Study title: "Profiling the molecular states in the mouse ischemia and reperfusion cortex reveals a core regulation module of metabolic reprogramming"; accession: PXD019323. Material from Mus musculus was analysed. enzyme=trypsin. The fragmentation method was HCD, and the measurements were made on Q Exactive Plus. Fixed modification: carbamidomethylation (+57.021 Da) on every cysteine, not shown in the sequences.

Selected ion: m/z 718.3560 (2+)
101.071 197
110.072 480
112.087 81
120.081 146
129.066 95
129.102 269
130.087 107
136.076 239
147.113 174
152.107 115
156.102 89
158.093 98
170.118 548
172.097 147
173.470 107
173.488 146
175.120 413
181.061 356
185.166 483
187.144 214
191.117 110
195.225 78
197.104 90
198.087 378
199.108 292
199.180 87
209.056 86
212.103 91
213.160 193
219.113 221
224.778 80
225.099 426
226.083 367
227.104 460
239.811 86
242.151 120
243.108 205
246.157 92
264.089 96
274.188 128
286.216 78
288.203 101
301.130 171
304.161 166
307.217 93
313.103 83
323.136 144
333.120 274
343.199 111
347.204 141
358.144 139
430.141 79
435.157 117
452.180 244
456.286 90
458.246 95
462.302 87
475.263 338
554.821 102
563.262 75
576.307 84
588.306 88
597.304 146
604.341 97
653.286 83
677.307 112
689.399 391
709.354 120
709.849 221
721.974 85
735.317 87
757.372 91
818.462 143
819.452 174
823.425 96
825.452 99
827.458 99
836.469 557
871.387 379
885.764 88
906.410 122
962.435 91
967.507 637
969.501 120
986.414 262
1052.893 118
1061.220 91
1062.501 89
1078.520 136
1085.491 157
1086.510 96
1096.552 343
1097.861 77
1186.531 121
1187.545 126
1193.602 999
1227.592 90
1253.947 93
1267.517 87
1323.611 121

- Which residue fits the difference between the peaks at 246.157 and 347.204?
  The match is threonine (T): gap 101.047, residue mass 101.048.

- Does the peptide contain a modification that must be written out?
  Yes, it bears hydroxyisobutyrylation on K7.

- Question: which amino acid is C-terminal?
  Arginine, written R.

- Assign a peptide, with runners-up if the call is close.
  QNPEMFK(hib)QTAR
Reliability: strong, 90%

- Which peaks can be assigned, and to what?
  175.120,y1+
246.157,y2+
347.204,y3+
475.263,y4+
689.399,y5+
836.469,y6+
967.507,y7+
1096.552,y8+
1193.602,y9+
597.304,y9++
243.108,b2+
158.093,y1-NH3+
818.462,y6-H2O+
819.452,y6-NH3+
1078.520,y8-H2O+
588.306,y9-H2O++
225.099,b2-H2O+
226.083,b2-NH3+
323.136,b3-NH3+
452.180,b4-NH3+
101.071,a1+
709.354,precursor-H2O++
709.849,precursor-NH3++
358.144,int(PEM)
112.087,imm R-NH3
120.081,imm F

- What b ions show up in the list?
  b2.

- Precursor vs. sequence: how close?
  Referenced to the computed m/z of 718.3536, the error is +3.4 ppm.

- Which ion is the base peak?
  The m/z 1193.602 peak is y9+, meaning the last 9 residues (PEMFKQTAR), charge 1+.